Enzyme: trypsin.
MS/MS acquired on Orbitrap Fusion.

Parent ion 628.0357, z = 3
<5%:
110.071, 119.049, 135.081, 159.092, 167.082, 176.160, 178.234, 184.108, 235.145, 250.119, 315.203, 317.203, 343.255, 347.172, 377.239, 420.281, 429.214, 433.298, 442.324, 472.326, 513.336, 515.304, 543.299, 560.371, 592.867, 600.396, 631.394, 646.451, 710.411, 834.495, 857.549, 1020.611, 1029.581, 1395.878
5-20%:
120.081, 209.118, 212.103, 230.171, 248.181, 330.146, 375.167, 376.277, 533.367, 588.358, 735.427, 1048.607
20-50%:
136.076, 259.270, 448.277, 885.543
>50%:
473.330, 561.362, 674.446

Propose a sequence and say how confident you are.
(+229.16)-FAIIPNYVFDPK(+229.16) - confident, 99%

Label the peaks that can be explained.
imm. F at 120.081; imm. Y at 136.076; int. PN-CO at 184.108; int. PN at 212.103; intact tag at 230.171; int. PNY at 375.167; y1 at 376.277; b1 at 377.239; a2 at 420.281; b2 at 448.277; y2 at 473.330; a3 at 533.367; b3 at 561.362; y3 at 588.358; a4 at 646.451; b4 at 674.446; y4 at 735.427; y5 at 834.495; a6 at 857.549; b6 at 885.543; a7 at 1020.611; b7 at 1048.607

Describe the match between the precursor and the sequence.
Calculated m/z: 628.0341; error: +2.5 ppm.

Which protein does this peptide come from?
Cyclic-di-AMP phosphodiesterase PgpH (pgpH, P46344), residues 214 to 225.